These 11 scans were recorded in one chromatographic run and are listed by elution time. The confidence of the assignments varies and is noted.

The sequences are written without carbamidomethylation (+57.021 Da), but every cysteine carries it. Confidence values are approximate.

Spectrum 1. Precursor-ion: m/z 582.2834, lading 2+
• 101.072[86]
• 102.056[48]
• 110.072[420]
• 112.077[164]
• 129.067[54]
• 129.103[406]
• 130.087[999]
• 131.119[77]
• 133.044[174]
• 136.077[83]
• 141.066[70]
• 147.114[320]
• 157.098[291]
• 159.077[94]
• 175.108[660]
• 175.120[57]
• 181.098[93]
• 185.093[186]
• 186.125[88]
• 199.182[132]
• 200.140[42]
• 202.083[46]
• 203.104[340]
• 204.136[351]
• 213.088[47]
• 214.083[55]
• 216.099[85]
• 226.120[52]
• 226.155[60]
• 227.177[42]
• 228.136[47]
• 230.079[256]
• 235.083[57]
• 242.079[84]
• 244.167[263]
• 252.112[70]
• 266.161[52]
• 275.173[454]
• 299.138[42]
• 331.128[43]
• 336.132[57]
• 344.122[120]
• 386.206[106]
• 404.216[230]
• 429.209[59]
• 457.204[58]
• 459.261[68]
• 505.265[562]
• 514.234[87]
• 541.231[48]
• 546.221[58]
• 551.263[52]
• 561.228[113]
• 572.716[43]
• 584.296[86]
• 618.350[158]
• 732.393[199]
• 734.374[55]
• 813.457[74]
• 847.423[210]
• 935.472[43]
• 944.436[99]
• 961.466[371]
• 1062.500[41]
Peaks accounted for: int AG-CO 101.07, immonium E 102.06, int AG 129.07, y1-H2O 129.10, y1-NH3 130.09, y1 147.11, a2 175.11, b2-H2O 185.09, y2-H2O 186.13, int NI-CO 200.14, int ND-CO 202.08, b2 203.10, y2 204.14, int TN 216.10, int NI 228.14, int ND 230.08, y3 275.17, b3-H2O 299.14, int TND 331.13, int NDN 344.12, y4-H2O 386.21, y4 404.22, int NDNI 457.20, y5 505.27, b5 546.22, y6 618.35, y7 732.39, y8 847.42, y9-NH3 944.44, y9 961.47
ID: TTNDNITEAGK 99%
Chemical formula: C46H78N14O21 | Measured neutral mass: 1162.552 Da | Order not fixed by the main ion series: none

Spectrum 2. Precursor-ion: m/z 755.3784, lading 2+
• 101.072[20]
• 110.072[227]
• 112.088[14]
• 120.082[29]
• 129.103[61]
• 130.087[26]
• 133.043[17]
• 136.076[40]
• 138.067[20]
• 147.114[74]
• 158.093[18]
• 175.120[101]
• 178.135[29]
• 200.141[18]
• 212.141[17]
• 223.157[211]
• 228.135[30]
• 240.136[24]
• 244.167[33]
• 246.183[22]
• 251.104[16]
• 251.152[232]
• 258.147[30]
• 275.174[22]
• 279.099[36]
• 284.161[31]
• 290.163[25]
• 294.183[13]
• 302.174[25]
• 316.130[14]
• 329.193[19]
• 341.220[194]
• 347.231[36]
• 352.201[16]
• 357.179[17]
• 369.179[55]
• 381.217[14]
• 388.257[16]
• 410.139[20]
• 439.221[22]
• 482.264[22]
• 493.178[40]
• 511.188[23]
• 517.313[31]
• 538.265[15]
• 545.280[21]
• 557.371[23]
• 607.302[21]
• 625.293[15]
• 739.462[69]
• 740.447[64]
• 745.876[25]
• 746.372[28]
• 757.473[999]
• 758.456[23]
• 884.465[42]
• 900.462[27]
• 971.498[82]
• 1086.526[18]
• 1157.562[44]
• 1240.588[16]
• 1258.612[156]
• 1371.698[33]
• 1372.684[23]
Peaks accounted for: immonium Q 101.07, immonium H 110.07, immonium R-NH3 112.09, y1-NH3 158.09, y1 175.12, a2 223.16, b2 251.15, b3 352.20, b5 538.27, y4 545.28, b6 625.29, precursor-H2O 2+ 745.88, precursor-NH3 2+ 746.37, y7 884.47, y8 971.50, y9 1086.53, y10 1157.56, y11 1258.61, y12 1371.70
ID: HLTADSPLEQNQR as its M+1 isotope 99%
Chemical formula: C62H101N21O23 | Measured neutral mass: 1508.742 Da (M+1 peak) | Order not fixed by the main ion series: P7-E9, Q10-Q12

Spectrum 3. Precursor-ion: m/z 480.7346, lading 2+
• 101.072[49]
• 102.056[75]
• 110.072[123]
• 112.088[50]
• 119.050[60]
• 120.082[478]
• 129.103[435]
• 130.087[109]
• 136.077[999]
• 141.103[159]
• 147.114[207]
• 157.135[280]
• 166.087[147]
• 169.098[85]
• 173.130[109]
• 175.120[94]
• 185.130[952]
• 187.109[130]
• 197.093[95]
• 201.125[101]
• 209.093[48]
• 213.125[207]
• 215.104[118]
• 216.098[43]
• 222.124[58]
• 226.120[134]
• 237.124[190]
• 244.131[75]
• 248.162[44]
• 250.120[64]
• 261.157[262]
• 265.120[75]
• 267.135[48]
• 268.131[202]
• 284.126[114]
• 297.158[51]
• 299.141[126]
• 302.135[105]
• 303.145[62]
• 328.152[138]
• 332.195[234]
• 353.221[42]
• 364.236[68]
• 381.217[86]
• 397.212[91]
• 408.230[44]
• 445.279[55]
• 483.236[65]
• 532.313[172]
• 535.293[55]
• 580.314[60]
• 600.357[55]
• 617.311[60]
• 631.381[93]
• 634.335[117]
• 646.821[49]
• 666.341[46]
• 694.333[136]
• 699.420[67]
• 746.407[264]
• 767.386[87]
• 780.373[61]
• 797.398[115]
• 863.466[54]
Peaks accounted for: immonium R-NH3 112.09, immonium F 120.08, immonium Y 136.08, y1 166.09, y2 267.14, a2 299.14, b3 483.24, y5-NH3 617.31, y5 634.34, a5 666.34, b5 694.33, y6-NH3 780.37, y6 797.40
ID: YYRPNTF 65%
Measured neutral mass: 959.455 Da

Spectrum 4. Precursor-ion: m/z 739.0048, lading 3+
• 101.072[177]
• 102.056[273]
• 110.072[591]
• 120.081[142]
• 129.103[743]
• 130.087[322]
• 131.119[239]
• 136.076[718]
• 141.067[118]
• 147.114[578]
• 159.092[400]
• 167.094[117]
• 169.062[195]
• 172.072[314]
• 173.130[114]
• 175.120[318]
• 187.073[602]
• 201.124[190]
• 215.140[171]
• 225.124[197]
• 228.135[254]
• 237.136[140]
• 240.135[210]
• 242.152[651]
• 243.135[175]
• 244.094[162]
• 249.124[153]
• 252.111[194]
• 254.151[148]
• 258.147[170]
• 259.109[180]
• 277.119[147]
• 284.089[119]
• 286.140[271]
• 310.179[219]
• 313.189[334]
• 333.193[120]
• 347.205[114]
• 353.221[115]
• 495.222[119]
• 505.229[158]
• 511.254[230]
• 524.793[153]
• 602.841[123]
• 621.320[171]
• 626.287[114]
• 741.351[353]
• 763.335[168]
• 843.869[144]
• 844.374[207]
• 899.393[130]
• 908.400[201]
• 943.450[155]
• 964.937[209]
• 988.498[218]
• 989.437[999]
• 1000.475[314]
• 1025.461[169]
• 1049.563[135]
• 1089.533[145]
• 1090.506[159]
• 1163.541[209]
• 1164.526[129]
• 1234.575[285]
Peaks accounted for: a1 102.06, immonium H 110.07, y1-H2O 129.10, y1-NH3 130.09, immonium Y 136.08, y1 147.11, b2-H2O 169.06, b2 187.07, a3 258.15, b3 286.14, y2 310.18, y4 511.25, y5 626.29, y14 2+ 843.87, y14 2+ isotope 844.37, y15-H2O 2+ 899.39, y15 2+ 908.40, y16 2+ 964.94, y9 1025.46
ID: EGVLELCHNHGVENDSNYK as its M+1 isotope 99%
Chemical formula: C92H140N28O34S | Measured neutral mass: 2213.993 Da (M+1 peak) | Order not fixed by the main ion series: E1-G2, L6-H10, G11-N14, S16-N17

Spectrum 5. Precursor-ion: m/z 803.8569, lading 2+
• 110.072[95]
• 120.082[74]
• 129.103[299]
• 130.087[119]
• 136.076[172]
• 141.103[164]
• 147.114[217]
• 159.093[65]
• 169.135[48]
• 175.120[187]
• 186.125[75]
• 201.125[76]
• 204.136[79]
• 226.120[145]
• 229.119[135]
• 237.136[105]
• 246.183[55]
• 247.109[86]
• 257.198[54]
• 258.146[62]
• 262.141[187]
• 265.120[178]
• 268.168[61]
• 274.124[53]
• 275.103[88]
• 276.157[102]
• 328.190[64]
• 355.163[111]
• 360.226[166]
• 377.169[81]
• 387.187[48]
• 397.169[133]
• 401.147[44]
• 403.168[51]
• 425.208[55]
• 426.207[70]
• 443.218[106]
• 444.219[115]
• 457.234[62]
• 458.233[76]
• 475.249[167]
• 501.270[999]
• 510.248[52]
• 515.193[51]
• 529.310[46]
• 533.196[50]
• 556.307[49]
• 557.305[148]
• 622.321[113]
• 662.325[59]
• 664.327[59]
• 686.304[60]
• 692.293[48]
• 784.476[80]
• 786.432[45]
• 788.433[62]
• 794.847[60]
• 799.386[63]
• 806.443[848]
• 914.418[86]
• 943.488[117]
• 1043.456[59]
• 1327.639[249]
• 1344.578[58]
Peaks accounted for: immonium H 110.07, y1-H2O 129.10, y1-NH3 130.09, immonium Y 136.08, y1 147.11, immonium W 159.09, y2 262.14, y3 377.17, b5 686.30, y5 692.29, precursor-NH3 2+ 794.85, b6 799.39, b7 914.42, b8 1043.46, b10 1344.58
ID: NDRYHLDEWDDK as its M+1 isotope 99%
Chemical formula: C69H96N20O25 | Measured neutral mass: 1605.699 Da (M+1 peak) | Order not fixed by the main ion series: N1-H5

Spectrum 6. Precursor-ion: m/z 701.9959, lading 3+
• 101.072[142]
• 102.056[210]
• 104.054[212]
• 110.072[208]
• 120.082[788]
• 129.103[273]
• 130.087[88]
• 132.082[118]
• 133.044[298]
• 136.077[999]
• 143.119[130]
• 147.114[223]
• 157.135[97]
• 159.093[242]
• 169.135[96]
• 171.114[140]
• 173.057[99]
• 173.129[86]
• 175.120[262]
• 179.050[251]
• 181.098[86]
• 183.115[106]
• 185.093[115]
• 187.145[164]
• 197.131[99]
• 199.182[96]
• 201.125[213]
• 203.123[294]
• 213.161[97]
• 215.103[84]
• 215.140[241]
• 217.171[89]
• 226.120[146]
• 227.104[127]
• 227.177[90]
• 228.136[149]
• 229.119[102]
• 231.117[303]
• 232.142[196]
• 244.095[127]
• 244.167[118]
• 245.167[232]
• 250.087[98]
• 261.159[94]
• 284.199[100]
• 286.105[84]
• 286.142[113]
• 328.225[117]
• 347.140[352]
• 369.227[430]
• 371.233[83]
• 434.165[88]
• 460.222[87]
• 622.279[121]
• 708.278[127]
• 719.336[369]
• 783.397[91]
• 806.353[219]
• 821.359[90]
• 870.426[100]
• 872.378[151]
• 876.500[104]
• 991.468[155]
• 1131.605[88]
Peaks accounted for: immonium E 102.06, immonium F 120.08, y1-H2O 129.10, y1-NH3 130.09, y1 147.11, immonium W 159.09, a2 171.11, b2-H2O 181.10, y7 783.40, y8 870.43
ID: TPWTDEFLNESSSIDSFK as its M+1 isotope 60%
Measured neutral mass: 2102.966 Da (M+1 peak)

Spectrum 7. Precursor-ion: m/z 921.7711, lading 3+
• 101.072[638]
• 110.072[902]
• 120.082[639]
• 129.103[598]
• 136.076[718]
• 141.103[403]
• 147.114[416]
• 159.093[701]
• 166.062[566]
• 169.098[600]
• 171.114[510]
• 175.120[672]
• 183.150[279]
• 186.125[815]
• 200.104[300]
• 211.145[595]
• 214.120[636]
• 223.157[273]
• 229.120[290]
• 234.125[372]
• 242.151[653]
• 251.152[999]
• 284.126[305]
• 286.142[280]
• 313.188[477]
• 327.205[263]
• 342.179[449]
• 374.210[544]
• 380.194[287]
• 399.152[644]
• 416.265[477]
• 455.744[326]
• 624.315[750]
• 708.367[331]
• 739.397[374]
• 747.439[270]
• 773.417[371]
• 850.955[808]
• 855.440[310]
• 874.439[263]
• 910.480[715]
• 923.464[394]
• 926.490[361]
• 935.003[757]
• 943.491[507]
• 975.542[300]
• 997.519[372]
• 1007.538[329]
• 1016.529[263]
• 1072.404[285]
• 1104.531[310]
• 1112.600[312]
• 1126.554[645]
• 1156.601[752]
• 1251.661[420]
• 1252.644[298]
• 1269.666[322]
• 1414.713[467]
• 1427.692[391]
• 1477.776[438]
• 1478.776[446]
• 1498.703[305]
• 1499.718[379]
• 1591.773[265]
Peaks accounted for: immonium Q 101.07, immonium H 110.07, y1 175.12, a2 223.16, b2 251.15, int DAV 286.14, b3 380.19, y3 416.27, y7 2+ 455.74, y12 2+ 739.40, y6 773.42, y7 910.48, b9 1072.40, y10 1251.66, y12 1477.78, y12 isotope 1478.78
ID: IHEDEMMDAVNPEDLLHEIDLQR as its M+1 isotope 85%
Chemical formula: C116H184N32O42S2 | Measured neutral mass: 2762.291 Da (M+1 peak) | Order not fixed by the main ion series: I1-H2, D4-A9, V10-N11, P12-E13, D14-L16, E18-D20, L21-Q22

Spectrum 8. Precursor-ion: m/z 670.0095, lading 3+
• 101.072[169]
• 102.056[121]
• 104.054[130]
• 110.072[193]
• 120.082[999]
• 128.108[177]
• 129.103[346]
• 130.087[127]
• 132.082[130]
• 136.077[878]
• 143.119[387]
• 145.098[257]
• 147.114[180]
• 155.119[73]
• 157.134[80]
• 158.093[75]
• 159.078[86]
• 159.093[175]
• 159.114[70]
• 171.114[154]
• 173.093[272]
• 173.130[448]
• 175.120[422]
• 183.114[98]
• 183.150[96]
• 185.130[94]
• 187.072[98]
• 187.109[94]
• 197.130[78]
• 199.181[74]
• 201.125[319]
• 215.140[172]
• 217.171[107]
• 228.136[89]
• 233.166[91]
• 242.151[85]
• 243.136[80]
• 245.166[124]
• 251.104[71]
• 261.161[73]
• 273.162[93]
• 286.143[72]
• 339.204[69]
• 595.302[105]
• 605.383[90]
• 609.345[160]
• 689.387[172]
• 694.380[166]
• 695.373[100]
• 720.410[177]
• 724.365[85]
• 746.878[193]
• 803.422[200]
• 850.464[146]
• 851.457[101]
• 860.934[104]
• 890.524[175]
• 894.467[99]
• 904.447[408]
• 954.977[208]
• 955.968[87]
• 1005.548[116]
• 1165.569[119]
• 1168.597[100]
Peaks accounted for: nothing assigned
ID: none found
Measured neutral mass: 2007.007 Da

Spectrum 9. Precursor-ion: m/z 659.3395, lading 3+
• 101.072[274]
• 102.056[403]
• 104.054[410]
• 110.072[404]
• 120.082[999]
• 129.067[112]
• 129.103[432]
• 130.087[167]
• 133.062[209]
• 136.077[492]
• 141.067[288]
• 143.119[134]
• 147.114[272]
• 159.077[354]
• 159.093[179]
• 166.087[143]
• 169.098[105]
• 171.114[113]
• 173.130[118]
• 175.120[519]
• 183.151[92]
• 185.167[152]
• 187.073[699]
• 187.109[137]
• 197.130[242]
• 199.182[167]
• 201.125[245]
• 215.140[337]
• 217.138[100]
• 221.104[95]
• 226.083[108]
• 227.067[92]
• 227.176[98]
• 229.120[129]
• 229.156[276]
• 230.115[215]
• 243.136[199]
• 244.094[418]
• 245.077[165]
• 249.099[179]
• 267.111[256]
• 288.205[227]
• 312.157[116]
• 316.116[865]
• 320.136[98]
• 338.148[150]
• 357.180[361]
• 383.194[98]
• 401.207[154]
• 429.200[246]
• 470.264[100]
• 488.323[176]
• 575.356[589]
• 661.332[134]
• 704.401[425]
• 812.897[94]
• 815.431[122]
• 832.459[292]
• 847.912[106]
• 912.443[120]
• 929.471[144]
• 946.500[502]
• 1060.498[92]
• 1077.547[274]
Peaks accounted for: immonium Q 101.07, immonium E 102.06, immonium M 104.05, a2 159.08, y1 175.12, b2 187.07, y2 288.21, b3 316.12, int IDQ 357.18, a4 401.21, b4 429.20, int IIDQ 470.26, y4 488.32, y5 575.36, y6 704.40, y7-NH3 815.43, y7 832.46, y8-NH3 929.47, y8 946.50, y9 1077.55
ID: ADEIIDQLMNQESSILR as its M+1 isotope 99%
Chemical formula: C82H139N23O31S | Measured neutral mass: 1974.997 Da (M+1 peak) | Order not fixed by the main ion series: A1-D2, I5-L8, S14-I15

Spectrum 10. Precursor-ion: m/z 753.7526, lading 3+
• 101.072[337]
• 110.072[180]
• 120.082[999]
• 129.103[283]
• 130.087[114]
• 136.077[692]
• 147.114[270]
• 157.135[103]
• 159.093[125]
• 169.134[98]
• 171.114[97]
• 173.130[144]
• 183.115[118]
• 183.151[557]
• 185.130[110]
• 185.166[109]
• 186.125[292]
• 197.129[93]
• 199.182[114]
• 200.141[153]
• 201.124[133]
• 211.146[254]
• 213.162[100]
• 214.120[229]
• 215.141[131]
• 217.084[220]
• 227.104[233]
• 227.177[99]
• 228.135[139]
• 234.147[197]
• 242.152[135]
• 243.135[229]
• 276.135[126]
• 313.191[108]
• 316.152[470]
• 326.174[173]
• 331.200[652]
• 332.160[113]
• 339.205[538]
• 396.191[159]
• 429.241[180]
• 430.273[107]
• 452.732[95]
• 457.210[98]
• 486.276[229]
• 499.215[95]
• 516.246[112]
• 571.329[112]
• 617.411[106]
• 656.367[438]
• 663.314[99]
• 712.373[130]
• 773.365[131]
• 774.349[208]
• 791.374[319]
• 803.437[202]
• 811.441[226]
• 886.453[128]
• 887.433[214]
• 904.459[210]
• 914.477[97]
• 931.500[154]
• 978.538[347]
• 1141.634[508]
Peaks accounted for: a1 101.07, immonium F 120.08, y1-H2O 129.10, y1-NH3 130.09, y1 147.11, int VP-CO 169.13, int PI-CO 183.15, int LV-CO 185.17, int VP 197.13, int IL-CO 199.18, a2 200.14, int PI 211.15, int LV 213.16, int PE 227.10, int IL 227.18, b2 228.14, y2 234.15, int QI 242.15, int FQ 276.14, y3-H2O 313.19, int PEV 326.17, y3 331.20, int PIQ 339.21, y4 430.27, int PIQF 486.28, b5-NH3 499.22, b5 516.25, y6 656.37, b6 663.31, int PIQFPE 712.37, b7-H2O 773.37, b7-NH3 774.35, b7 791.37, y7 803.44, b8-H2O 886.45, b8-NH3 887.43, b8 904.46, y8-NH3 914.48, y8 931.50, y10 1141.63
ID: QVSNSFQILVPIQFPEVPSK as its M+2 isotope 99%
Chemical formula: C105H165N25O30 | Measured neutral mass: 2258.236 Da (M+2 peak) | Order not fixed by the main ion series: Q1-V2, S3-S5, L9-V10, P11-I12, P15-E16

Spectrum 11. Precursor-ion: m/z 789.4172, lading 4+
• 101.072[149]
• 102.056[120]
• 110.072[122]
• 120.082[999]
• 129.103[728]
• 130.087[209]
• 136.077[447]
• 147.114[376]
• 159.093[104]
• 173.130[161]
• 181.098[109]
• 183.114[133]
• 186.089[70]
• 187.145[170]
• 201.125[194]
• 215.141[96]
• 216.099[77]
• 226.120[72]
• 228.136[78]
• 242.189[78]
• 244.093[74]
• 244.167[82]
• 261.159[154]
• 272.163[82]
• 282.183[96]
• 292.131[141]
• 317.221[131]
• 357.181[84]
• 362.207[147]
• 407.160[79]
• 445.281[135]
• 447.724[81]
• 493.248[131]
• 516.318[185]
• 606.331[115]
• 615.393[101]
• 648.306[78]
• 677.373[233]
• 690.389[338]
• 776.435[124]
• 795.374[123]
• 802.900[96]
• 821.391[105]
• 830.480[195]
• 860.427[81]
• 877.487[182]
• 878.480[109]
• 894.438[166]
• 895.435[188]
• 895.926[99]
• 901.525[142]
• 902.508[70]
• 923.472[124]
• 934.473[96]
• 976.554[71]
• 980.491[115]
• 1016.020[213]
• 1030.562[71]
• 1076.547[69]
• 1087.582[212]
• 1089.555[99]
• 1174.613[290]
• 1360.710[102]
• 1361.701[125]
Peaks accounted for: immonium Q 101.07, immonium E 102.06, immonium H 110.07, immonium F 120.08, y1-H2O 129.10, y1-NH3 130.09, y1 147.11, b2 242.19, y2 261.16, int TVA 272.16, int ENI 357.18, y3 362.21, y4 493.25, y5 606.33, y6 677.37, y7 776.44, y8 877.49, b16 2+ 923.47, y9 976.55, b17 2+ 980.49, b18 2+ 1016.02, b19 2+ 1089.56
ID: IKPSNVDENIVHEQLENAFVTVALMTNK as its M+1 isotope 90%
Chemical formula: C138H225N37O45S | Measured neutral mass: 3153.640 Da (M+1 peak) | Order not fixed by the main ion series: I1-K2, P3-E16

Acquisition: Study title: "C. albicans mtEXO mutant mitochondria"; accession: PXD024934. The biological material was derived from Candida albicans. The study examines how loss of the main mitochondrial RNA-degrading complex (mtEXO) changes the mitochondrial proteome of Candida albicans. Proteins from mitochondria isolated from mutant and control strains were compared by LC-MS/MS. The protein sample was treated with trypsin for digestion. Which instrument and fragmentation? LTQ Orbitrap Elite and HCD.